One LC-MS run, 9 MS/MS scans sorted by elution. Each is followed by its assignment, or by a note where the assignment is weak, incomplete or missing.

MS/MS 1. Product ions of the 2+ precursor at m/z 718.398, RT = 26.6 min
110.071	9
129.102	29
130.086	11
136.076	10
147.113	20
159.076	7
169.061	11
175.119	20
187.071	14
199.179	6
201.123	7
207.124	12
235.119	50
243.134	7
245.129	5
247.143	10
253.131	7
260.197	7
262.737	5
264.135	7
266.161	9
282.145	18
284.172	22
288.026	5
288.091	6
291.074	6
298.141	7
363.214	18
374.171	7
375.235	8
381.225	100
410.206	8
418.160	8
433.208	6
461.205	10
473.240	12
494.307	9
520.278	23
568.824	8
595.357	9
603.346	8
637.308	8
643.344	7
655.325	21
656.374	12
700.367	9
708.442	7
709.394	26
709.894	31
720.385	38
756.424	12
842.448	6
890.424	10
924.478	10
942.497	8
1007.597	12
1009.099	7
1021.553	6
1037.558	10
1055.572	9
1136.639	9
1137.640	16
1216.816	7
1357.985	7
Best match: (ac)-GSIEGNKITIPHK (prob. 80%)
Measured neutral mass: 1434.781 Da
What each peak is:
110.071	9	Imm-H
129.102	29	y1-H2O
130.086	11	y1-NH3
136.076	10	none
147.113	20	y1
159.076	7	a2
169.061	11	b2-H2O
175.119	20	none
187.071	14	b2
199.179	6	none
201.123	7	internal SI
207.124	12	internal PH-CO
235.119	50	internal PH
243.134	7	internal IE
245.129	5	none
247.143	10	none
253.131	7	none
260.197	7	none
262.737	5	none
264.135	7	none
266.161	9	y2-H2O
282.145	18	b3-H2O
284.172	22	y2
288.026	5	none
288.091	6	none
291.074	6	none
298.141	7	none
363.214	18	y3-H2O
374.171	7	none
375.235	8	none
381.225	100	y3
410.206	8	none
418.160	8	none
433.208	6	none
461.205	10	none
473.240	12	none
494.307	9	y4
520.278	23	none
568.824	8	y10^2
595.357	9	y5
603.346	8	none
637.308	8	none
643.344	7	none
655.325	21	none
656.374	12	none
700.367	9	none
708.442	7	y6
709.394	26	precursor-H2O^2
709.894	31	precursor-H2O^2+i
720.385	38	none
756.424	12	none
842.448	6	none
890.424	10	none
924.478	10	b9-H2O
942.497	8	b9
1007.597	12	y9
1009.099	7	none
1021.553	6	none
1037.558	10	b10-H2O
1055.572	9	b10
1136.639	9	y10
1137.640	16	none
1216.816	7	none
1357.985	7	none

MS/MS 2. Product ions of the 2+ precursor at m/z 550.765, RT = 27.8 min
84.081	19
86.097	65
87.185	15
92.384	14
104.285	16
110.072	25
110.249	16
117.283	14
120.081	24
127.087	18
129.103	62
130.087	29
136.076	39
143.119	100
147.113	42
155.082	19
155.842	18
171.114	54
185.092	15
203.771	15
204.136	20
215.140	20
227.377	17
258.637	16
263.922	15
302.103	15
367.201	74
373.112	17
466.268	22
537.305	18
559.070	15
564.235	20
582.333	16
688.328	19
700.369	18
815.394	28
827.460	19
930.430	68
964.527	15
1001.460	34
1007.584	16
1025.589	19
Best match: VAN(deam)DYAVYGK (prob. 99%)
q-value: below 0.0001
Measured neutral mass: 1099.515 Da
What each peak is:
84.081	19	Imm-K-NH3
86.097	65	none
87.185	15	none
92.384	14	none
104.285	16	none
110.072	25	none
110.249	16	none
117.283	14	none
120.081	24	none
127.087	18	none
129.103	62	y1-H2O
130.087	29	y1-NH3
136.076	39	Imm-Y
143.119	100	a2
147.113	42	y1
155.082	19	none
155.842	18	none
171.114	54	b2
185.092	15	none
203.771	15	none
204.136	20	y2
215.140	20	none
227.377	17	none
258.637	16	none
263.922	15	none
302.103	15	none
367.201	74	y3
373.112	17	none
466.268	22	y4
537.305	18	y5
559.070	15	none
564.235	20	b5
582.333	16	none
688.328	19	none
700.369	18	y6
815.394	28	y7
827.460	19	none
930.430	68	y8
964.527	15	none
1001.460	34	y9
1007.584	16	none
1025.589	19	none

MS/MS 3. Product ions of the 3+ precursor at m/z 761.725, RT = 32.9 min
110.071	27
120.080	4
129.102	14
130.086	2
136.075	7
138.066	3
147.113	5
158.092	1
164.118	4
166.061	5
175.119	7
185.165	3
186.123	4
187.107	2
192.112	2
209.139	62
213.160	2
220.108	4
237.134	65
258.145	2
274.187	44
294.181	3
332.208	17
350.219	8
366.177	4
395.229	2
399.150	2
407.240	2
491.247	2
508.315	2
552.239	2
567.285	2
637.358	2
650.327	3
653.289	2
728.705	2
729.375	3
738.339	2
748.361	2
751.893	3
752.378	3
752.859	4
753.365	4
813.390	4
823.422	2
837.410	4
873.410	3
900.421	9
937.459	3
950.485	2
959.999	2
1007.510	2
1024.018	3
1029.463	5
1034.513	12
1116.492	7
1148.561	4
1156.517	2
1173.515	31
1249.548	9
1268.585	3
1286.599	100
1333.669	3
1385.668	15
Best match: no confident match
Measured neutral mass: 2282.153 Da

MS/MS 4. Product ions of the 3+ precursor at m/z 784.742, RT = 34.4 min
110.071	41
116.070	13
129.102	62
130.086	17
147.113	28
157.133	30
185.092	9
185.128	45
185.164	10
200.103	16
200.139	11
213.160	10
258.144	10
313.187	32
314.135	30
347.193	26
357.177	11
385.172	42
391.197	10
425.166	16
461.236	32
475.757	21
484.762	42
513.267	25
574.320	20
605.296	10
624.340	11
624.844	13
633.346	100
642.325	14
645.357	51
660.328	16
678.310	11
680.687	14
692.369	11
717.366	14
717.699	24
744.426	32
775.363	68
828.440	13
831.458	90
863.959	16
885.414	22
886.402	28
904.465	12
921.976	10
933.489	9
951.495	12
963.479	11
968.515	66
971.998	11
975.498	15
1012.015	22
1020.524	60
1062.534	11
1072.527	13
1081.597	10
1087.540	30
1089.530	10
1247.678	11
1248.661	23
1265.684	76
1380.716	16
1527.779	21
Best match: IAQPTDAKFDPSIHSVALNGE(me)K (prob. 80%)
Measured neutral mass: 2351.204 Da
What each peak is:
110.071	41	Imm-H
116.070	13	none
129.102	62	y1-H2O
130.086	17	y1-NH3
147.113	28	y1
157.133	30	a2
185.092	9	internal PS
185.128	45	b2
185.164	10	none
200.103	16	internal AQ
200.139	11	internal AK
213.160	10	none
258.144	10	internal SVA
313.187	32	b3
314.135	30	internal PTD
347.193	26	y3
357.177	11	none
385.172	42	internal PTDA
391.197	10	internal KFD
425.166	16	none
461.236	32	y4
475.757	21	y9-H2O^2
484.762	42	y9^2
513.267	25	internal PTDAK
574.320	20	y5
605.296	10	none
624.340	11	y12-H2O^2
624.844	13	y12-H2O^2+i
633.346	100	y12^2
642.325	14	none
645.357	51	y6
660.328	16	none
678.310	11	none
680.687	14	y19^3
692.369	11	none
717.366	14	none
717.699	24	none
744.426	32	y7
775.363	68	none
828.440	13	y15^2
831.458	90	y8
863.959	16	y16^2
885.414	22	none
886.402	28	none
904.465	12	none
921.976	10	none
933.489	9	none
951.495	12	y9-NH3
963.479	11	y18-NH3^2
968.515	66	y9
971.998	11	y18^2
975.498	15	none
1012.015	22	y19-NH3^2
1020.524	60	y19^2
1062.534	11	none
1072.527	13	none
1081.597	10	y10
1087.540	30	b10
1089.530	10	none
1247.678	11	y12-H2O
1248.661	23	y12-NH3
1265.684	76	y12
1380.716	16	y13
1527.779	21	y14

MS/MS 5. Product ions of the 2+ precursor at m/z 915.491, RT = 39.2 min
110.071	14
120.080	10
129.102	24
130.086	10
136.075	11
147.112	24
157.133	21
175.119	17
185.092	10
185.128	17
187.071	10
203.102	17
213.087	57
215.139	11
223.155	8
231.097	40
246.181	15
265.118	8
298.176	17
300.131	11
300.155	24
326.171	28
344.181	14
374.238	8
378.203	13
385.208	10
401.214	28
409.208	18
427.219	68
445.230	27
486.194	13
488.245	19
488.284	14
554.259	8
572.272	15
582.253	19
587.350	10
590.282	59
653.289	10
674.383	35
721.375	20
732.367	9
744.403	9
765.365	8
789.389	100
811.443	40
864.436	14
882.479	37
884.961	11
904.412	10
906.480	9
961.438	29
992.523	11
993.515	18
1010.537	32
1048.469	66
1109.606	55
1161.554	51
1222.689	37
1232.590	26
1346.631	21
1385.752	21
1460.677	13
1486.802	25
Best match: (ac)-STITYLVQAHSVNGAVK (prob. 90%)
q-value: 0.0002
Measured neutral mass: 1828.967 Da
What each peak is:
110.071	14	Imm-H
120.080	10	none
129.102	24	y1-H2O
130.086	10	y1-NH3
136.075	11	Imm-Y
147.112	24	y1
157.133	21	none
175.119	17	none
185.092	10	none
185.128	17	none
187.071	10	none
203.102	17	a2
213.087	57	b2-H2O
215.139	11	internal TI
223.155	8	none
231.097	40	b2
246.181	15	y2
265.118	8	internal TY
298.176	17	none
300.131	11	none
300.155	24	none
326.171	28	b3-H2O
344.181	14	b3
374.238	8	y4
378.203	13	internal ITY
385.208	10	none
401.214	28	none
409.208	18	none
427.219	68	b4-H2O
445.230	27	b4
486.194	13	none
488.245	19	none
488.284	14	y5
554.259	8	none
572.272	15	none
582.253	19	none
587.350	10	y6
590.282	59	b5-H2O
653.289	10	none
674.383	35	y7
721.375	20	b6
732.367	9	none
744.403	9	none
765.365	8	none
789.389	100	none
811.443	40	y8
864.436	14	none
882.479	37	y9
884.961	11	none
904.412	10	none
906.480	9	precursor-H2O^2
961.438	29	none
992.523	11	y10-H2O
993.515	18	y10-NH3
1010.537	32	y10
1048.469	66	none
1109.606	55	y11
1161.554	51	none
1222.689	37	y12
1232.590	26	none
1346.631	21	none
1385.752	21	y13
1460.677	13	none
1486.802	25	y14

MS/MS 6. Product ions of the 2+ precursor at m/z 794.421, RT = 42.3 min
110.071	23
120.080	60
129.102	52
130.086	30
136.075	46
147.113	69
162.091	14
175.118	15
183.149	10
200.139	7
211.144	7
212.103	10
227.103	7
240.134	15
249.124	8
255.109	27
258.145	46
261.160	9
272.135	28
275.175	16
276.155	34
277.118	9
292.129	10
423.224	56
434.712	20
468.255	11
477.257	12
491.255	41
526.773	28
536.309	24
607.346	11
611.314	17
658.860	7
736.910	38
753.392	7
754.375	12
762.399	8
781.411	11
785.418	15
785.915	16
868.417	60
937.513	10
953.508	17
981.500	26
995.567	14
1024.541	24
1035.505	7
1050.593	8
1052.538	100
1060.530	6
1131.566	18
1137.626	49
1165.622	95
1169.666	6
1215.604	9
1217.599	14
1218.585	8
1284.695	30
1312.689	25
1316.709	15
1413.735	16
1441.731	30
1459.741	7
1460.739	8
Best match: DRPIEE(me)NLALFEK (prob. 90%)
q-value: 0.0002
Measured neutral mass: 1586.827 Da
What each peak is:
110.071	23	none
120.080	60	Imm-F
129.102	52	y1-H2O
130.086	30	y1-NH3
136.075	46	none
147.113	69	y1
162.091	14	none
175.118	15	none
183.149	10	internal PI-CO
200.139	7	none
211.144	7	internal PI
212.103	10	none
227.103	7	none
240.134	15	none
249.124	8	internal FE-CO
255.109	27	b2-NH3
258.145	46	y2-H2O
261.160	9	internal LF
272.135	28	b2
275.175	16	none
276.155	34	y2
277.118	9	internal FE
292.129	10	none
423.224	56	y3
434.712	20	b7^2
468.255	11	none
477.257	12	none
491.255	41	b8^2
526.773	28	b9^2
536.309	24	y4
607.346	11	y5
611.314	17	b5
658.860	7	y11^2
736.910	38	y12^2
753.392	7	none
754.375	12	b6
762.399	8	none
781.411	11	none
785.418	15	precursor-H2O^2
785.915	16	precursor-NH3^2
868.417	60	b7
937.513	10	none
953.508	17	a8
981.500	26	b8
995.567	14	none
1024.541	24	a9
1035.505	7	b9-NH3
1050.593	8	none
1052.538	100	b9
1060.530	6	none
1131.566	18	none
1137.626	49	a10
1165.622	95	b10
1169.666	6	none
1215.604	9	none
1217.599	14	none
1218.585	8	none
1284.695	30	a11
1312.689	25	b11
1316.709	15	y11
1413.735	16	a12
1441.731	30	b12
1459.741	7	none
1460.739	8	none

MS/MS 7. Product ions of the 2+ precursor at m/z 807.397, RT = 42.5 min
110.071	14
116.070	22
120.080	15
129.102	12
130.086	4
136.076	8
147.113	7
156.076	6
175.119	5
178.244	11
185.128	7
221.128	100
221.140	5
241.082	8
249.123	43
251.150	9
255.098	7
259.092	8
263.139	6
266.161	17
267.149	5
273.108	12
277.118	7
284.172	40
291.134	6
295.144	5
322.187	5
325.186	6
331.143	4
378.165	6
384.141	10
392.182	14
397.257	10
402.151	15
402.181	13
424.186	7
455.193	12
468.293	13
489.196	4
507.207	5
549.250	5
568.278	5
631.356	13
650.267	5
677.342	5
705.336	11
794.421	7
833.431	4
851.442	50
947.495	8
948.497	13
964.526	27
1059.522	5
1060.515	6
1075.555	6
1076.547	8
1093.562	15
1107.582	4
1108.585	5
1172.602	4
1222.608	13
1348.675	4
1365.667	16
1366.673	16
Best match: TFE(me)EEIGYYALHK (prob. 85%)
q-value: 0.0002
Measured neutral mass: 1612.779 Da
What each peak is:
110.071	14	Imm-H
116.070	22	none
120.080	15	Imm-F
129.102	12	y1-H2O
130.086	4	y1-NH3
136.076	8	Imm-Y
147.113	7	y1
156.076	6	none
175.119	5	none
178.244	11	none
185.128	7	internal AL
221.128	100	a2
221.140	5	none
241.082	8	internal EE-H2O
249.123	43	b2
251.150	9	internal LH
255.098	7	internal E(me)E-H2O
259.092	8	internal EE
263.139	6	internal FE(me)-CO
266.161	17	y2-H2O
267.149	5	y2-NH3
273.108	12	internal E(me)E
277.118	7	none
284.172	40	y2
291.134	6	internal FE(me)
295.144	5	none
322.187	5	internal ALH
325.186	6	none
331.143	4	none
378.165	6	none
384.141	10	internal E(me)EE-H2O
392.182	14	b3
397.257	10	y3
402.151	15	internal E(me)EE
402.181	13	none
424.186	7	none
455.193	12	internal GYYA
468.293	13	y4
489.196	4	none
507.207	5	none
549.250	5	none
568.278	5	none
631.356	13	y5
650.267	5	b5
677.342	5	none
705.336	11	none
794.421	7	y6
833.431	4	none
851.442	50	y7
947.495	8	y8-NH3
948.497	13	none
964.526	27	y8
1059.522	5	none
1060.515	6	none
1075.555	6	y9-H2O
1076.547	8	y9-NH3
1093.562	15	y9
1107.582	4	none
1108.585	5	none
1172.602	4	none
1222.608	13	y10
1348.675	4	none
1365.667	16	y11
1366.673	16	y11+i

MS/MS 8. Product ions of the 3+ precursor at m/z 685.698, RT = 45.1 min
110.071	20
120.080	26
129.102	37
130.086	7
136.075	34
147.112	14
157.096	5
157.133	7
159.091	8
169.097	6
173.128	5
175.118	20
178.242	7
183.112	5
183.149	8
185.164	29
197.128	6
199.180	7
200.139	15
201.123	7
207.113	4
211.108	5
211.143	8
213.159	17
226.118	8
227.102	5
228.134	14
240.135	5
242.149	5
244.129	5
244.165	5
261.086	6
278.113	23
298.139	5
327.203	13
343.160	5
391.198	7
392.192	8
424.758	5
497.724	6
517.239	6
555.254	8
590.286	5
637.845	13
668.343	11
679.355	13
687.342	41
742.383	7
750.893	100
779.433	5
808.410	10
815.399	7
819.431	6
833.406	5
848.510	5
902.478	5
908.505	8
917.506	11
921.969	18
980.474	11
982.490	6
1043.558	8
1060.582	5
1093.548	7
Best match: VINLDPEAE(me)PDIYGAIRR (prob. 35%)
Measured neutral mass: 2054.072 Da
What each peak is:
110.071	20	none
120.080	26	none
129.102	37	none
130.086	7	none
136.075	34	Imm-Y
147.112	14	none
157.096	5	none
157.133	7	none
159.091	8	none
169.097	6	none
173.128	5	none
175.118	20	y1
178.242	7	none
183.112	5	none
183.149	8	none
185.164	29	a2
197.128	6	none
199.180	7	none
200.139	15	none
201.123	7	none
207.113	4	none
211.108	5	none
211.143	8	none
213.159	17	b2
226.118	8	none
227.102	5	none
228.134	14	none
240.135	5	none
242.149	5	internal GAI
244.129	5	none
244.165	5	none
261.086	6	none
278.113	23	none
298.139	5	internal PEA
327.203	13	b3
343.160	5	internal NLD
391.198	7	none
392.192	8	none
424.758	5	y7^2
497.724	6	none
517.239	6	none
555.254	8	none
590.286	5	none
637.845	13	y11^2
668.343	11	none
679.355	13	none
687.342	41	none
742.383	7	y13-NH3^2
750.893	100	y13^2
779.433	5	none
808.410	10	y14^2
815.399	7	none
819.431	6	none
833.406	5	none
848.510	5	y7
902.478	5	none
908.505	8	none
917.506	11	none
921.969	18	y16^2
980.474	11	none
982.490	6	none
1043.558	8	y9-NH3
1060.582	5	y9
1093.548	7	none

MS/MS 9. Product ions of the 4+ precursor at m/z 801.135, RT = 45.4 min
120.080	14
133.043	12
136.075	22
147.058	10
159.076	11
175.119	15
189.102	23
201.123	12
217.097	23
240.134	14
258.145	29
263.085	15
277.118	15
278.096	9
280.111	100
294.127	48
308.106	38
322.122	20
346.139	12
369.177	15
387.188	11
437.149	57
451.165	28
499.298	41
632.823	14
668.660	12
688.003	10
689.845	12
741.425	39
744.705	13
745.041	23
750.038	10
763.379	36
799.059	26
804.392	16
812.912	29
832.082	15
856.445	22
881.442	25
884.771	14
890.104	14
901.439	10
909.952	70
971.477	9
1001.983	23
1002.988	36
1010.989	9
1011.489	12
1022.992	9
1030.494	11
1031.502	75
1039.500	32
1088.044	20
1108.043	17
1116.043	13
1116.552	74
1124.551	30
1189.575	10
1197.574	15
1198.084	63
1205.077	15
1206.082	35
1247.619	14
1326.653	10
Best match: C(pam)FEVSAVYGLGWGHVFNHRDDLEPINR (prob. 75%)
Measured neutral mass: 3200.511 Da
What each peak is:
120.080	14	Imm-F
133.043	12	none
136.075	22	Imm-Y
147.058	10	a1
159.076	11	internal SA
175.119	15	y1
189.102	23	none
201.123	12	none
217.097	23	none
240.134	14	internal VSA-H2O
258.145	29	internal VSA
263.085	15	none
277.118	15	internal FE
278.096	9	none
280.111	100	none
294.127	48	a2
308.106	38	none
322.122	20	b2
346.139	12	none
369.177	15	none
387.188	11	internal EVSA
437.149	57	none
451.165	28	b3
499.298	41	y4
632.823	14	y10^2
668.660	12	none
688.003	10	y17^3
689.845	12	y11^2
741.425	39	y6
744.705	13	y19^3
745.041	23	y19^3+i
750.038	10	none
763.379	36	y12^2
799.059	26	y20^3
804.392	16	y13-NH3^2
812.912	29	y13^2
832.082	15	y21^3
856.445	22	y7
881.442	25	y14^2
884.771	14	y23^3
890.104	14	none
901.439	10	y15-NH3^2
909.952	70	y15^2
971.477	9	y8
1001.983	23	none
1002.988	36	y16^2
1010.989	9	none
1011.489	12	none
1022.992	9	y17-NH3^2
1030.494	11	none
1031.502	75	y17^2
1039.500	32	none
1088.044	20	y18^2
1108.043	17	y19-NH3^2
1116.043	13	none
1116.552	74	y19^2
1124.551	30	none
1189.575	10	y20-NH3^2
1197.574	15	none
1198.084	63	y20^2
1205.077	15	none
1206.082	35	none
1247.619	14	y21^2
1326.653	10	y23^2

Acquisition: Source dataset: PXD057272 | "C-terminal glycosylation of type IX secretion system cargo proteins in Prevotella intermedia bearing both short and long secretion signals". Biological source: Prevotella intermedia ATCC 25611 = DSM 20706. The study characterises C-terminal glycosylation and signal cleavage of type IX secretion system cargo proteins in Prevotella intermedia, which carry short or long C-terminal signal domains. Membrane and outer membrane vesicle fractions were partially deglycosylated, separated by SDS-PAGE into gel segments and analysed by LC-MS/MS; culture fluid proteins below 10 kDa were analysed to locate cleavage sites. Digestion of the proteins employed trypsin. For these measurements the instrument was Orbitrap Fusion Lumos.